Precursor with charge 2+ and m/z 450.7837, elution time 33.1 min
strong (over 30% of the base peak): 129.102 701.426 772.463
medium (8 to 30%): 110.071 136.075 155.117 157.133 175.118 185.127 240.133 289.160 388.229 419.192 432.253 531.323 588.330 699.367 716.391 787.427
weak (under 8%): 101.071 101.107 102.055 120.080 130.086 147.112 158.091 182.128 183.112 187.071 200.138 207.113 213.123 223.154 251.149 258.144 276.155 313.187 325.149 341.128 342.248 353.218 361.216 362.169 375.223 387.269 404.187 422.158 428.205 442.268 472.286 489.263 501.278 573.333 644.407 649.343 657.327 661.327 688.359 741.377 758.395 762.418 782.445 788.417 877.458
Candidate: KAGLVASVR (99%)
Mods: none
Elemental formula: C39H73N13O11
Calculated monoisotopic mass: 899.5553 Da
Explained intensity: 44%
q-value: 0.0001
Source protein: HTH-type transcriptional regulator IscR (iscR, Q9KTY3)
Residues: 51-59
Measured neutral mass: 899.553 Da
Order not fixed by the main ion series: S7-V8
Marked peaks: y1 +R 175.118, y3 +SV 361.216, y4 +A 432.253, y5 +V 531.323, y6 +L 644.407, y7 +G 701.426, y8 +A 772.463, b2 +KA 200.138, y1-NH3 158.091, b2-H2O 182.128, b2-NH3 183.112, b3-NH3 240.133, b4-NH3 353.218, a1 101.107, p-NH3^2+ 442.268, int. VAS 258.144

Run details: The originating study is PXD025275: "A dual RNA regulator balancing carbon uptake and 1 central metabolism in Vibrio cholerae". Sample: Vibrio cholerae O1 biovar El Tor str. N16961. Sample conditions: material: cell lysate immunoprecipitate; genotype: wild type with SPA-tagged vcdP over-expression plasmid; treatment: anti-FLAG pull-down; medium: LB; time: mid-log phase. Proteins were proteolysed with trypsin. Instrument and fragmentation method: Q Exactive Plus, HCD.